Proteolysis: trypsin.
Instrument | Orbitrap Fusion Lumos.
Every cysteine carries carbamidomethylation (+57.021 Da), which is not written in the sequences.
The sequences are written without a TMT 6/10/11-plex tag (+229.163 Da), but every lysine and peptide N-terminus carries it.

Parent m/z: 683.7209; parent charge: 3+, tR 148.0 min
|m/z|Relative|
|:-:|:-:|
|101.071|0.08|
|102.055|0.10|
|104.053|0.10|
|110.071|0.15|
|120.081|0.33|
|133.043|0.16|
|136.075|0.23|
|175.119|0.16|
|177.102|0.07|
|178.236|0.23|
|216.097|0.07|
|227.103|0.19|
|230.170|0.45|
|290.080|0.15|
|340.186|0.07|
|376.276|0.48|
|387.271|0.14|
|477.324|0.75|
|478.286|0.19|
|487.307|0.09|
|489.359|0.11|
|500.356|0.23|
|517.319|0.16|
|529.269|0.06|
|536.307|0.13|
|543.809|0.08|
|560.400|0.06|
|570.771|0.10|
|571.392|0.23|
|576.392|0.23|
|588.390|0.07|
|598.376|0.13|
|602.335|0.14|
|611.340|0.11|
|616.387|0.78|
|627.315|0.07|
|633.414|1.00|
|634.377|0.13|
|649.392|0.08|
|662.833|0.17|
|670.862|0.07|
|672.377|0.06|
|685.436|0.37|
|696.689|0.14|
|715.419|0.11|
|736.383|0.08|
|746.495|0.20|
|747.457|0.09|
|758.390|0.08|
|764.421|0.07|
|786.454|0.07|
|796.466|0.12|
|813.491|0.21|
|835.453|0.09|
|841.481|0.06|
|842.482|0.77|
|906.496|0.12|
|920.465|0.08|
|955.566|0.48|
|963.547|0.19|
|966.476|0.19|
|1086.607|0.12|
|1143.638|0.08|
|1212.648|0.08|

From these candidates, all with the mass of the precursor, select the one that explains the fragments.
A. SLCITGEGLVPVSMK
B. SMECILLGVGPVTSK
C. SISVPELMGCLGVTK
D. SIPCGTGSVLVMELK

Candidate C.

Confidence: near certain
Marked peaks: 376.276 [y1], 477.324 [y2], 576.392 [y3], 633.414 [y4], 746.495 [y5], 963.547 [y7], 517.319 [b3], 616.387 [b4], 842.482 [b6], 955.566 [b7], 1086.607 [b8], 1143.638 [b9], 598.376 [b4-H2O], 588.390 [a4], 227.103 [PE internal], 340.186 [PEL internal], 102.055 [imm. E], 104.053 [imm. M], 133.043 [imm. C(cam)], 230.170 [cleaved tag]